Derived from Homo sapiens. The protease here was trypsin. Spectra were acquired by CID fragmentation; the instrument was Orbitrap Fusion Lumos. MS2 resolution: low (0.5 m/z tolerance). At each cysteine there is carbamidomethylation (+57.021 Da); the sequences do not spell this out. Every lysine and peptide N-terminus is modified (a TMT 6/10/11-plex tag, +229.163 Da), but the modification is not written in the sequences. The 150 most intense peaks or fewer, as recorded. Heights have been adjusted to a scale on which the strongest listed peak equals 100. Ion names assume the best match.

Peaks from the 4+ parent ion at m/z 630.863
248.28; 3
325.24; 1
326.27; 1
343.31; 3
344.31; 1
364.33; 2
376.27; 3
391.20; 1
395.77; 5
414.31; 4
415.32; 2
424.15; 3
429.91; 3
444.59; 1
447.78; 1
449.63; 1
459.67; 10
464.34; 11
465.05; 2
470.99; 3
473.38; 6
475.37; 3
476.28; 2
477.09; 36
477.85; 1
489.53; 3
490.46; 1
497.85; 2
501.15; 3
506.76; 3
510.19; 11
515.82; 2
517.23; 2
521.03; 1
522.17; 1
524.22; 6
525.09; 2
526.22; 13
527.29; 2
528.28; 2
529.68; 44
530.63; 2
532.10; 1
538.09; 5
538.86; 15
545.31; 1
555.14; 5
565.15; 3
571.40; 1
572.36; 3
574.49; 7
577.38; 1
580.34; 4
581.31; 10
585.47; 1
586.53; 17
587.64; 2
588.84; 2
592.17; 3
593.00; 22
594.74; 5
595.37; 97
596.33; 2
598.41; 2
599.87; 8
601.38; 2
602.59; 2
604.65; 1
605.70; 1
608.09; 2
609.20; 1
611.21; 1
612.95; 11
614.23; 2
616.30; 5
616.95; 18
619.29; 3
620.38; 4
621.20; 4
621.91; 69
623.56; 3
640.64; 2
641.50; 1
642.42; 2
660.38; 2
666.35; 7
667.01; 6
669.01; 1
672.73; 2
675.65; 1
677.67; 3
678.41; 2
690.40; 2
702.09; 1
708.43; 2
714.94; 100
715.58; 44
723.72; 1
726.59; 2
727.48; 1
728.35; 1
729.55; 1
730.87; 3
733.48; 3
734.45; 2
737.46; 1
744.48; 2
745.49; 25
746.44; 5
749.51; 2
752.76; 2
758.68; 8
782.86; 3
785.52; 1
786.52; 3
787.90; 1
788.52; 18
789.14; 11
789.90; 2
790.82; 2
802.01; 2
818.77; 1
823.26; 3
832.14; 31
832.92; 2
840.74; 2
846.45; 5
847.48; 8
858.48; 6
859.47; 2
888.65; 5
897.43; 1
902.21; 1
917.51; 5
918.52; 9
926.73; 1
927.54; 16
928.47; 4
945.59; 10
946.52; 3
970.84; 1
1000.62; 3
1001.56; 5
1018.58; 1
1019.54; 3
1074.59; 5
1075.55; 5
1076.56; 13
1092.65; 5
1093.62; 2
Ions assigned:
343.31  b1
376.27  y1
489.53  y2
490.46  y2 13C
586.53  y3
587.64  y3 13C
758.68  b5
788.52  b13^2+
888.65  y6
927.54  y7-18
928.47  y7-18 13C
945.59  y7
946.52  y7 13C
Best candidate: LSWAAAAGRLDLVGSSQPIK, carrying a sodium ion in place of a proton (+21.982 Da) at an undetermined site (high)
Source protein: Ubiquitin carboxyl-terminal hydrolase 24 (USP24, Q9UPU5)
Taxon: Homo sapiens